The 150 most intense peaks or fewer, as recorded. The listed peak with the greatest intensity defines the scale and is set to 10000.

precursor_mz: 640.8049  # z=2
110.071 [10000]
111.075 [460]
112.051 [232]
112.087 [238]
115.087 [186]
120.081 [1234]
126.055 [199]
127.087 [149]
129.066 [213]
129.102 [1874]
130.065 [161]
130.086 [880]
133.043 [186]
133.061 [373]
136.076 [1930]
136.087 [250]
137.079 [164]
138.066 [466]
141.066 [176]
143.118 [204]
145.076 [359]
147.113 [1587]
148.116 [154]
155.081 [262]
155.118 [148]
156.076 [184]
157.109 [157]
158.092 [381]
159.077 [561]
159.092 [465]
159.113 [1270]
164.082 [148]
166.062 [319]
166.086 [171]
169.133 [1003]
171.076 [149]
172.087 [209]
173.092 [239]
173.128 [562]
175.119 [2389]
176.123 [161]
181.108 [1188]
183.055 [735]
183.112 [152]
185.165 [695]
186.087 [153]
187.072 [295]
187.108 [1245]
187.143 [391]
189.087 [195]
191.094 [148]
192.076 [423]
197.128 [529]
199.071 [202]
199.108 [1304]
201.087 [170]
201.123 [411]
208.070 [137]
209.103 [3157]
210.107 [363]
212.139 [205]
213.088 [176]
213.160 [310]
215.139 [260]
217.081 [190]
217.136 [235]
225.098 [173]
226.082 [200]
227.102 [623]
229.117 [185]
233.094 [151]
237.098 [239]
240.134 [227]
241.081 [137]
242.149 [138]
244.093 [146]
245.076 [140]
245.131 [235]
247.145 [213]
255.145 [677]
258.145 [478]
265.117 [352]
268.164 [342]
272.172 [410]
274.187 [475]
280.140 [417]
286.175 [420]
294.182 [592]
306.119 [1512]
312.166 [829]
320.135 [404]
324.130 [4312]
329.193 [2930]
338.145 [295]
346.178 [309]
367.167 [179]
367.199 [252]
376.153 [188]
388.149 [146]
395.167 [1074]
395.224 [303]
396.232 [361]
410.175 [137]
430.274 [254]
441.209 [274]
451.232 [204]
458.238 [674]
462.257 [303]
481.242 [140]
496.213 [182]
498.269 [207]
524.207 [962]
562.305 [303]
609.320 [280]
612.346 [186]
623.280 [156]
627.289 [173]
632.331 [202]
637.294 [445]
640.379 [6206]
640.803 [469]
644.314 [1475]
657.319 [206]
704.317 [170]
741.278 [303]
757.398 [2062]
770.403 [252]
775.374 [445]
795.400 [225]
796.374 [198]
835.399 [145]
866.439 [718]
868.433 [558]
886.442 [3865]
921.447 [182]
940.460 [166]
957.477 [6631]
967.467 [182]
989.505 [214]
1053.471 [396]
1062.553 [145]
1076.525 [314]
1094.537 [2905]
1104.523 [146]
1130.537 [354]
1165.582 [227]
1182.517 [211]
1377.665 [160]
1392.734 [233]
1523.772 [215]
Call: DAHAELWEGPR - 99%
Molecular formula: C56H81N17O18
Calculated monoisotopic mass: 1279.5945 Da
Mass error: +0.5 ppm
Matched intensity: 56%
Assigned peaks:
  175.119 y1
  272.172 y2
  329.193 y3
  458.238 y4
  644.314 y5
  757.398 y6
  886.442 y7
  957.477 y8
  1094.537 y9
  1165.582 y10
  187.072 b2
  324.130 b3
  395.167 b4
  524.207 b5
  637.294 b6
  157.109 y1-H2O
  158.092 y1-NH3
  255.145 y2-NH3
  312.166 y3-NH3
  441.209 y4-NH3
  627.289 y5-NH3
  868.433 y7-H2O
  940.460 y8-NH3
  1076.525 y9-H2O
  306.119 b3-H2O
  496.213 b9-H2O 2+
  159.077 a2
  640.803 prec 2+
  127.087 int. GP-CO
  155.081 int. GP
  173.092 int. AE-CO
  181.108 int. AH-CO
  201.087 int. AE
  209.103 int. AH
  280.140 int. AHA
  320.135 int. HAE-H2O
  338.145 int. HAE
  451.232 int. HAEL
  110.071 immonium H
  112.087 immonium R-NH3
  159.092 immonium W
  111.075 immonium H M+1
  176.123 y1 M+1
  210.107 int. AH M+1

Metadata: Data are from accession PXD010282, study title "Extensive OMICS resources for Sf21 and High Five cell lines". The study covers Spodoptera frugiperda and Trichoplusia ni. Conditions of this sample: strain: Sf21; material: cells; extract: tryptic peptides, high pH reversed-phase prefractionated; method: MaxQuant Andromeda peak list, HCD FTMS. Cleavage enzyme: trypsin. Fragments with a clear isotope pattern were recalculated as singly charged ions.